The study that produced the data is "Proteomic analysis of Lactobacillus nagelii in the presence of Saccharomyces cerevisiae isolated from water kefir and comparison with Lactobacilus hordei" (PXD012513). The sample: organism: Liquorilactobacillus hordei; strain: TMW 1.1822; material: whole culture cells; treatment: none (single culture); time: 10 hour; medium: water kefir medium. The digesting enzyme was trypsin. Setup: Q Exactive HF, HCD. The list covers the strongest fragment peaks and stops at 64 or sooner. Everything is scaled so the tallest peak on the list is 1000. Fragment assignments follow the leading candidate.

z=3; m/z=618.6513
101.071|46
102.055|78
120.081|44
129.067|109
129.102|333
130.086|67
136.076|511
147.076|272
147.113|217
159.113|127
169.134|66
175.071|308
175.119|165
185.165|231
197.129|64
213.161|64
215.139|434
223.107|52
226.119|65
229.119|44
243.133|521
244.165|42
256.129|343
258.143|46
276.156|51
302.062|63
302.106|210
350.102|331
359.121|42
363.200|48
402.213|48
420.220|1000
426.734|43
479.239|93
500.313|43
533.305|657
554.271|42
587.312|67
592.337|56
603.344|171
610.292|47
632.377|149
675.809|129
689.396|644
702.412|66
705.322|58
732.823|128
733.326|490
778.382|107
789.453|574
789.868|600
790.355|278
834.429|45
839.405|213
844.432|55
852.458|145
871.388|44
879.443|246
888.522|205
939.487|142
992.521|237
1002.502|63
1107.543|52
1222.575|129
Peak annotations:
mz,ion
175.119,y1 +R
363.200,y3 +TS
420.220,y4 +G
533.305,y5 +L
632.377,y6 +V
689.396,y7 +G
852.458,y8 +Y
426.734,y8++
939.487,y9 +S
844.432,b8
1002.502,b10 +AS
1222.575,b12 +YG
402.213,y4-H2O
992.521,y10-H2O
226.119,b2-H2O
136.076,imm. Y
Match: DKPTMITGASYGVLGTSR, probability 99%
PTMs: none
Molecular formula: C79H132N22O27S
Theoretical neutral mass: 1852.9353 Da
Mass error: -1.7 ppm
Intensity explained: 34%
Bonds covered: 9 of 17
Source protein: NADPH-dependent FMN reductase (BSQ49_01195, A0A3S6QLZ1)
Protein's organism: Liquorilactobacillus hordei
Precursor neutral mass: 1852.932 Da